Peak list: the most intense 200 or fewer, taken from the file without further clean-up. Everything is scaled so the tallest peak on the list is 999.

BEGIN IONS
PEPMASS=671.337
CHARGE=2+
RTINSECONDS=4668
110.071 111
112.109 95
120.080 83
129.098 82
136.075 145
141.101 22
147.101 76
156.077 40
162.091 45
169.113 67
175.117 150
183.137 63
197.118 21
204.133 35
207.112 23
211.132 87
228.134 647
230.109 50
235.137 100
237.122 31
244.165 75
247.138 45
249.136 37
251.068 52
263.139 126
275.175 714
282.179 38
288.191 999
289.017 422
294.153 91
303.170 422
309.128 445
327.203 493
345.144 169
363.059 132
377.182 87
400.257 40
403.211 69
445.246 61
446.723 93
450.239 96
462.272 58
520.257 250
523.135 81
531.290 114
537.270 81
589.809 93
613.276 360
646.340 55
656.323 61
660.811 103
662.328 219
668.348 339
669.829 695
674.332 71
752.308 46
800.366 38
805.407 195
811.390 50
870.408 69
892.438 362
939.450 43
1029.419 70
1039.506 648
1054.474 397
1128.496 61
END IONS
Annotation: 110.071 [imm(H)], 120.080 [imm(F)], 136.075 [imm(Y)], 162.091 [a1], 175.117 [y1], 275.175 [a2], 303.170 [b2], 403.211 [y6 2+], 446.723 [y7 2+], 450.239 [b3], 520.257 [y8 2+], 531.290 [y4], 537.270 [b4], 646.340 [a5], 656.323 [b5-H2O], 662.328 [precursor-H2O 2+], 668.348 [y5], 674.332 [b5], 805.407 [y6], 811.390 [b6], 892.438 [y7], 939.450 [b7], 1039.506 [y8], 1054.474 [b8]
Proposed peptide: [Delta:H(2)C(2)]-YLFSHHQDLR
Match probability: 45%
Next best: none in contention

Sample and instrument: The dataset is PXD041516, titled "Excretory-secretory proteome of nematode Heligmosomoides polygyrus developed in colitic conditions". The material is from Heligmosomoides polygyrus bakeri. The sample: material: excretory-secretory products; time: L4 stage (6 days post infection). The protease here was trypsin. Instrument used: LTQ Orbitrap Elite.